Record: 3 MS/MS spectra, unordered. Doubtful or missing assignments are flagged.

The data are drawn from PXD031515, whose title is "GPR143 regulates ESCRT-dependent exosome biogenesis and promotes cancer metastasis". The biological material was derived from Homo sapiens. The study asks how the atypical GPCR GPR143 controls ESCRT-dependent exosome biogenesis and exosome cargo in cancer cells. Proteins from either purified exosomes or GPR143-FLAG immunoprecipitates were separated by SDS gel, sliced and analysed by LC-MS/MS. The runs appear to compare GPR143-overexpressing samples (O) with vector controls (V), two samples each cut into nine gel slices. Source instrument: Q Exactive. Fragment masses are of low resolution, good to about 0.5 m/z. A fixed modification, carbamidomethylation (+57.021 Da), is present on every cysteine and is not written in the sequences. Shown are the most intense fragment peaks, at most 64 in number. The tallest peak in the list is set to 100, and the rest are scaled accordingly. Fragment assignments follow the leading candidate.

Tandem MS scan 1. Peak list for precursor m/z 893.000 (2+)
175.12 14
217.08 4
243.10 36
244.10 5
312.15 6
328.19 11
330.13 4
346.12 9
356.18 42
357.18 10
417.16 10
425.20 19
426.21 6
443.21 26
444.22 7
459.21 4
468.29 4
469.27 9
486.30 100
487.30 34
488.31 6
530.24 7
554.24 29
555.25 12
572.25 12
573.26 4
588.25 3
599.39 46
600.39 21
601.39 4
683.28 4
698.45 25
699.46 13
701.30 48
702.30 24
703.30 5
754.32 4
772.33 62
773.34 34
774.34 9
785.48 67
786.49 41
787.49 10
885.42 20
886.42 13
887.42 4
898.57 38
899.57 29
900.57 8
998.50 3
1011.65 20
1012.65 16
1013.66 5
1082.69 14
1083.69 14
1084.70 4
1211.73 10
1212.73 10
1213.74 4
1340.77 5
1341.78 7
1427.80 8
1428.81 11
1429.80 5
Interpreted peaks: 175.12 is y1, 243.10 is b2, 328.19 is a3, 356.18 is b3, 357.18 is b3 isotope, 425.20 is b4-H2O, 443.21 is b4, 444.22 is b4 isotope, 469.27 is y4-H2O, 487.30 is y4, 488.31 is y4 isotope, 554.24 is b5-H2O, 555.25 is b5-H2O isotope, 572.25 is b5, 573.26 is b5 isotope, 898.57 is b9, 1082.69 is b11, 1212.73 is y12, 1213.74 is y12 isotope, 1341.78 is y13, 1428.81 is y14, 1429.80 is y14 isotope
Hits: {"[+42.0106]-LSLSEGGLVPSSKSPKR isolated at M+1": "near certain"}
PTMs: acetylation on the N-terminus
Matched intensity: 33%
Taxon: Homo sapiens
Neutral mass: 1783.985 Da (M+1 peak)

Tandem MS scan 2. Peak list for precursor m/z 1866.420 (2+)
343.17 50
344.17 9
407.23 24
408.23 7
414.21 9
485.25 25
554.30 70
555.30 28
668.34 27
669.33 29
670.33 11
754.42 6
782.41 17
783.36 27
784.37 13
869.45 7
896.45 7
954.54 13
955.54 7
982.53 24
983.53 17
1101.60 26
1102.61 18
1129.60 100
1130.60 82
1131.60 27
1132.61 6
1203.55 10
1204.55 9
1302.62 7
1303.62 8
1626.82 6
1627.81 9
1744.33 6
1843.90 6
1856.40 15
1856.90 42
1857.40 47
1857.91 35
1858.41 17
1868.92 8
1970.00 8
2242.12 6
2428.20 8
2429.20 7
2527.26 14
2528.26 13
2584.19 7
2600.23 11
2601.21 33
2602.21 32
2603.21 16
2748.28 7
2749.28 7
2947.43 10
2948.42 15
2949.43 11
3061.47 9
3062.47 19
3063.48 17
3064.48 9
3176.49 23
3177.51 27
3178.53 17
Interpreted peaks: none
Hits: none found
Neutral mass: 3730.825 Da

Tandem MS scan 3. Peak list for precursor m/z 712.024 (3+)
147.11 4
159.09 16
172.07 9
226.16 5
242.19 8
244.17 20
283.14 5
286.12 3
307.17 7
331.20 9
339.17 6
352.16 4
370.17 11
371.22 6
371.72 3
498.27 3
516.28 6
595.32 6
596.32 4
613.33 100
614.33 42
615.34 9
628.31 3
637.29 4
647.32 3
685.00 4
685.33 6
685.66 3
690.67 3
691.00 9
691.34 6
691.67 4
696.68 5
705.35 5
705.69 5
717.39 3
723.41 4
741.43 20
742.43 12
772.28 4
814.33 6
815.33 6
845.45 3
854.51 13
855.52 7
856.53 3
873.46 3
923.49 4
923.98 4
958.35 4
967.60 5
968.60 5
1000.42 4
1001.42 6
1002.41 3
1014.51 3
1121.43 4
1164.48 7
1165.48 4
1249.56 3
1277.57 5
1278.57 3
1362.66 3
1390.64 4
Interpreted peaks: none
Hits: unknown
Neutral mass: 2133.050 Da